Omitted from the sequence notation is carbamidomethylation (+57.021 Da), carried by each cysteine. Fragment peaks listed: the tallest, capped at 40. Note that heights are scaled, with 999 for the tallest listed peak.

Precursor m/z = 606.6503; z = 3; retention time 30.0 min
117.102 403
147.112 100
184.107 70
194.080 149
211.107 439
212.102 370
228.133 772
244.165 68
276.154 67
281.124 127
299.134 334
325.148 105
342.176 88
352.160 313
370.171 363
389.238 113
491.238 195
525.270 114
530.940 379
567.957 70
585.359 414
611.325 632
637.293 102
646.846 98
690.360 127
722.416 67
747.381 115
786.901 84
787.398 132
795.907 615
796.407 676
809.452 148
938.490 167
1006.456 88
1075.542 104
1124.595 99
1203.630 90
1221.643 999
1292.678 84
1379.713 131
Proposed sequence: VQPNSAPSVESHPVLEK, 99%
Mods: none; Theoretical neutral mass: 1816.9319 Da; Share of listed intensity explained: 82%; Backbone bonds with an ion: 13 of 16; Measured neutral mass: 1816.929 Da; Order not fixed by the main ion series: V1-Q2, S8-V9, P13-V14
Identified fragments:
- 147.112: y1 +K
- 276.154: y2 +E
- 389.238: y3 +L
- 585.359: y5 +PV
- 722.416: y6 +H
- 809.452: y7 +S
- 938.490: y8 +E
- 1124.595: y10 +SV
- 1221.643: y11 +P
- 611.325: y11++
- 1292.678: y12 +A
- 646.846: y12++
- 1379.713: y13 +S
- 690.360: y13++
- 747.381: y14++ +N
- 795.907: y15++ +P
- 530.940: y15+++
- 228.133: b2 +VQ
- 1203.630: y11-H2O
- 786.901: y15-H2O++
- 787.398: y15-NH3++
- 211.107: b2-NH3
- 184.107: int(PN-CO)
- 212.102: int(PN)
- 281.124: int(PNS-H2O)
- 299.134: int(PNS)
- 370.171: int(PNSA)
- 637.293: int(PSVESH)
- 796.407: y15++ M+1

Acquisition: In terms of species, the sample is from Homo sapiens. Fragmentation technique: HCD.